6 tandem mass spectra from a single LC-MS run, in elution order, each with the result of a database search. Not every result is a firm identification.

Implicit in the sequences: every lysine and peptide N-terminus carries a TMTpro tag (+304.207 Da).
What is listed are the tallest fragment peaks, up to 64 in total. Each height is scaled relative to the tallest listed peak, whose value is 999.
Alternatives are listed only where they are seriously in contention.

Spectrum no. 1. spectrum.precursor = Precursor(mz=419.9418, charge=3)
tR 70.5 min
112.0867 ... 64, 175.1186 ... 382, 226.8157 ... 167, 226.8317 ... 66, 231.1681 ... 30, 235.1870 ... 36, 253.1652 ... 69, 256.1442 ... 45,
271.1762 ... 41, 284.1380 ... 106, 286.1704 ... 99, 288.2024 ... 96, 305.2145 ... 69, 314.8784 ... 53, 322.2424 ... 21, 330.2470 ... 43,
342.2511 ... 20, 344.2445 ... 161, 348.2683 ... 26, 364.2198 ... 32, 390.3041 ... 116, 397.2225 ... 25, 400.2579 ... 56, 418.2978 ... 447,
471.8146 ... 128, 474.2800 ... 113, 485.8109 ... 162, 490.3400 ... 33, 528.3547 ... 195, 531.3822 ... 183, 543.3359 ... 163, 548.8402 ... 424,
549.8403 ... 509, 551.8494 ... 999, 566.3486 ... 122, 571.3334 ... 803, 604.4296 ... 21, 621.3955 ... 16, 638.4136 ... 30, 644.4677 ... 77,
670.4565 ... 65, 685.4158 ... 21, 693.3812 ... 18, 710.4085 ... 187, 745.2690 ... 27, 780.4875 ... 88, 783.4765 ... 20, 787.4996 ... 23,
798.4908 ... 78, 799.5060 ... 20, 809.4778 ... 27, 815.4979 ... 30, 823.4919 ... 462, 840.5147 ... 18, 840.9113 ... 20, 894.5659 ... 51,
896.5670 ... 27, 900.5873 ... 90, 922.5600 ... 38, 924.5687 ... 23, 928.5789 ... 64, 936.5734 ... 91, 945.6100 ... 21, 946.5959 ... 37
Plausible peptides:
* ILRPWLR, 95%
Backbone bonds with an ion: 6 of 6
Fragment assignments:
| m/z | ion |
|---|---|
| 112.09 | immonium R-NH3 |
| 175.12 | y1 |
| 256.14 | int PW-CO |
| 271.18 | y2-NH3 |
| 284.14 | int PW |
| 286.17 | y4 2+ |
| 288.20 | y2 |
| 305.21 | tag ion |
| 344.24 | b3 2+ |
| 364.22 | y5 2+ |
| 390.30 | a1 |
| 397.22 | int PWL |
| 418.30 | b1 |
| 474.28 | y3 |
| 485.81 | b5 2+ |
| 531.38 | b2 |
| 571.33 | y4 |
| 670.46 | b3-NH3 |
| 710.41 | y5-NH3 |
| 823.49 | y6-NH3 |
| 840.51 | y6 |

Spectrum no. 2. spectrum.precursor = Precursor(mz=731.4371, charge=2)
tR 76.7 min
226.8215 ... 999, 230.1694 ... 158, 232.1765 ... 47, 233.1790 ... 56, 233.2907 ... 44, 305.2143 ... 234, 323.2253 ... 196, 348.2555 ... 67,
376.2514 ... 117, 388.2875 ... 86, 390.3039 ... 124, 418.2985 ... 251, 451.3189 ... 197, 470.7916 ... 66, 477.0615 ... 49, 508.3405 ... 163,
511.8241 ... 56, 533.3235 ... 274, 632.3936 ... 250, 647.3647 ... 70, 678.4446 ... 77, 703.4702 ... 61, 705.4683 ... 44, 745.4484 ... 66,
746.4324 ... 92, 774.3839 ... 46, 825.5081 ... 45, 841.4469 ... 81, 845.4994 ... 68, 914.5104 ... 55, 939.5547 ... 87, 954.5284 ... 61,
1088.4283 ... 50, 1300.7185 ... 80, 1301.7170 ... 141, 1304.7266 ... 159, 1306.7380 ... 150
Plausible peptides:
* AFNFGIGK, 98%
Backbone bonds with an ion: 7 of 7
Fragment assignments:
| m/z | ion |
|---|---|
| 305.21 | tag ion |
| 348.26 | a1 |
| 376.25 | b1 |
| 451.32 | y1 |
| 508.34 | y2 |
| 678.44 | y4 |
| 825.51 | y5 |
| 841.45 | b5 |
| 939.55 | y6 |
| 954.53 | b6 |

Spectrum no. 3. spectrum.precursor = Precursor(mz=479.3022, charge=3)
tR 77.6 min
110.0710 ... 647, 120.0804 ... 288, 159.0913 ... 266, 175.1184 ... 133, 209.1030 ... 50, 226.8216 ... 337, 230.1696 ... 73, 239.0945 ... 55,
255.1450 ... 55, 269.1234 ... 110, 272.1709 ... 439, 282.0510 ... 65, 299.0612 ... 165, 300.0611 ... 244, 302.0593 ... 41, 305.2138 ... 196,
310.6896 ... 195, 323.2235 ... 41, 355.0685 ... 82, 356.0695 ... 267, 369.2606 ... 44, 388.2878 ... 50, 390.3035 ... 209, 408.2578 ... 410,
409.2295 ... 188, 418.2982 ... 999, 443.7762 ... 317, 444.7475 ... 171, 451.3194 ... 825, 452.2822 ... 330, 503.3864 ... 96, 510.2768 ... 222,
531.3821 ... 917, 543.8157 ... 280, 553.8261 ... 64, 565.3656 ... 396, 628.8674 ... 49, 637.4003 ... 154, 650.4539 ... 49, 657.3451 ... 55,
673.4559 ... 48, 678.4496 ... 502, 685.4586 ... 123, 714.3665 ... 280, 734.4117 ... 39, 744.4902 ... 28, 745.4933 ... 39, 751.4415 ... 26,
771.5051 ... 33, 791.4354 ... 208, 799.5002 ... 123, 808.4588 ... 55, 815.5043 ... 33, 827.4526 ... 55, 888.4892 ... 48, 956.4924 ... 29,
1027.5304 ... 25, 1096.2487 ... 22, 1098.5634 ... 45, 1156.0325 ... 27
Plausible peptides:
* LLPGNWK, 95%
Backbone bonds with an ion: 6 of 6
Fragment assignments:
| m/z | ion |
|---|---|
| 159.09 | immonium W |
| 269.12 | int PGN |
| 305.21 | tag ion |
| 310.69 | y2-NH3 2+ |
| 390.30 | a1 |
| 418.30 | b1 |
| 444.75 | y5-NH3 2+ |
| 451.32 | y1 |
| 503.39 | a2 |
| 531.38 | b2 |
| 637.40 | y2 |
| 685.46 | b4 |
| 734.41 | y3-NH3 |
| 751.44 | y3 |
| 771.51 | a5 |
| 791.44 | y4-NH3 |
| 799.50 | b5 |
| 808.46 | y4 |
| 888.49 | y5-NH3 |
Probably mixed in: FLLHAAELGFTHPR/4 at m/z 479.02, with y1 175.12, y2 272.17, y3 409.23, y4 510.28, b2 565.37, y5 657.35, b3 678.45, y6 714.37, b4 815.50, y7 827.45, y8 956.49, y9 1027.53, y10 1098.56

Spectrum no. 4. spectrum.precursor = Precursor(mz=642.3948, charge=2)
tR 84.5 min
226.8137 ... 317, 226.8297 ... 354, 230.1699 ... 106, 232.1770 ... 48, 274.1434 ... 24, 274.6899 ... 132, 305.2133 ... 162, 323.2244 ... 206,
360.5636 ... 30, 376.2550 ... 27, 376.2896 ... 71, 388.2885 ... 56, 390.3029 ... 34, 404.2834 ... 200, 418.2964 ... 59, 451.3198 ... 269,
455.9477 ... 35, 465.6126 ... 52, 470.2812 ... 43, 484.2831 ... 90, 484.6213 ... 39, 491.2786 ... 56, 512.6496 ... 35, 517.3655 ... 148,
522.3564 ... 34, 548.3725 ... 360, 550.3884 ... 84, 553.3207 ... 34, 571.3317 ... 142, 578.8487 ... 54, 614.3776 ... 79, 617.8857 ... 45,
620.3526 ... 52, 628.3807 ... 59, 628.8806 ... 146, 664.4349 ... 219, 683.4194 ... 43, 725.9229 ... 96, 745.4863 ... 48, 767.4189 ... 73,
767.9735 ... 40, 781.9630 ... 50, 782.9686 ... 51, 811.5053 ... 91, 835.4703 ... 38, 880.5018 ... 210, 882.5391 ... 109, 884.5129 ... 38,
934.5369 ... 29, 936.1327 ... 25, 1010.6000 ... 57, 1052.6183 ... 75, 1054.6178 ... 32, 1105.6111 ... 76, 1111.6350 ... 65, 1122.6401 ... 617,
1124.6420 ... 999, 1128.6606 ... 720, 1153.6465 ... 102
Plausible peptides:
* VLFFAQVR, 85%
* none of these, 15%
Backbone bonds with an ion: 6 of 7
Fragment assignments:
| m/z | ion |
|---|---|
| 305.21 | tag ion |
| 376.29 | a1 |
| 404.28 | b1 |
| 517.37 | b2 |
| 620.35 | y5 |
| 664.43 | b3 |
| 767.42 | y6 |
| 811.51 | b4 |
| 880.50 | y7 |
| 882.54 | b5 |
| 1010.60 | b6 |

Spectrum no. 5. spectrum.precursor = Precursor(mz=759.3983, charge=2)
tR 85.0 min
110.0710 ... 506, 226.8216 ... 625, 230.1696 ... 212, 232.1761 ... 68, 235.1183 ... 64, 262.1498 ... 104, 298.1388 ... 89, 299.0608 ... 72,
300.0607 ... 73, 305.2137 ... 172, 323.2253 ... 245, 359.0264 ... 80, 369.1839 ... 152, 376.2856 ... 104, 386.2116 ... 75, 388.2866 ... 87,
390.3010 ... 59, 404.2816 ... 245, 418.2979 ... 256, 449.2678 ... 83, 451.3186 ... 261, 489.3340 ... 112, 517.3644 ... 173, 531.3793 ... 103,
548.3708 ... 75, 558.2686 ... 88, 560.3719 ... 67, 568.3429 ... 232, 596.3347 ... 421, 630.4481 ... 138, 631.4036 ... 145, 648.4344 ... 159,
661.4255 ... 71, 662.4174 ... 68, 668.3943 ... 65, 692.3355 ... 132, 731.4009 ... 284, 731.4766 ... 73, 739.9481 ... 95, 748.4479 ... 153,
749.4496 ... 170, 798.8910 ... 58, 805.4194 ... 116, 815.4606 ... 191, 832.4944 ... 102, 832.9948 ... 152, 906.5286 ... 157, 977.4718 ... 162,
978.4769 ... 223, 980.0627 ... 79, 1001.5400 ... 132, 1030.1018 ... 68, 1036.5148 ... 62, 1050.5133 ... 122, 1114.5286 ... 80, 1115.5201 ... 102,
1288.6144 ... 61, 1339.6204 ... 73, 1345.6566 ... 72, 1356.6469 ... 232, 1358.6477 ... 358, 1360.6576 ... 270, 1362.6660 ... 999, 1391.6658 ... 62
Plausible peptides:
* YSLFWMPNR, 80%
* none of these, 20%
Fragment assignments:
| m/z | ion |
|---|---|
| 305.21 | tag ion |
| 369.18 | y3-NH3 |
| 386.21 | y3 |
| 668.39 | b3 |
| 815.46 | b4 |
| 1001.54 | b5 |
| 1050.51 | y8 |

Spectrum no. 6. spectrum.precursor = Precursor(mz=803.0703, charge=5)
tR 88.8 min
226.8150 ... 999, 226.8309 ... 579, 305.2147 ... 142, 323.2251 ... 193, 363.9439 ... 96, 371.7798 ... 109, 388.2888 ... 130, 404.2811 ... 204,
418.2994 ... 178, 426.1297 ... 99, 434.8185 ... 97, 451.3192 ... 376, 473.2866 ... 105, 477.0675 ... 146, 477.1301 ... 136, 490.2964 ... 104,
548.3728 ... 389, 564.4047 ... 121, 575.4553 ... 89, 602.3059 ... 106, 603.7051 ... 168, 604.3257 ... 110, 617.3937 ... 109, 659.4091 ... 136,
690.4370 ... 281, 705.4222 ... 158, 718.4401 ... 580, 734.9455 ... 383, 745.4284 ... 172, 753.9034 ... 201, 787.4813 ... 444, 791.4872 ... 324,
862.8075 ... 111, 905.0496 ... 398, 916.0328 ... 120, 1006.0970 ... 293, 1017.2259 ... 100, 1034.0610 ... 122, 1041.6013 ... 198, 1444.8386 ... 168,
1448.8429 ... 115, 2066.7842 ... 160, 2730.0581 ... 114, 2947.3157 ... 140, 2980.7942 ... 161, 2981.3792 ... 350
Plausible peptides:
* VWIFKGEILGGMAAVEQPEKPAAQPK, 90%
Backbone bonds with an ion: 10 of 25
Fragment assignments:
| m/z | ion |
|---|---|
| 305.21 | tag ion |
| 404.28 | b1 |
| 451.32 | y1 |
| 548.37 | y2 |
| 659.41 | y3-NH3 |
| 734.95 | b7 2+ |
| 787.48 | y9 2+ |
| 791.49 | b8 2+ |
| 905.05 | b11 2+ |
| 916.03 | y11 2+ |
| 1006.10 | b13 2+ |
| 1041.60 | b14 2+ |

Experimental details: The protein sample was treated with trypsin for digestion. The peptides were measured on Orbitrap Fusion Lumos.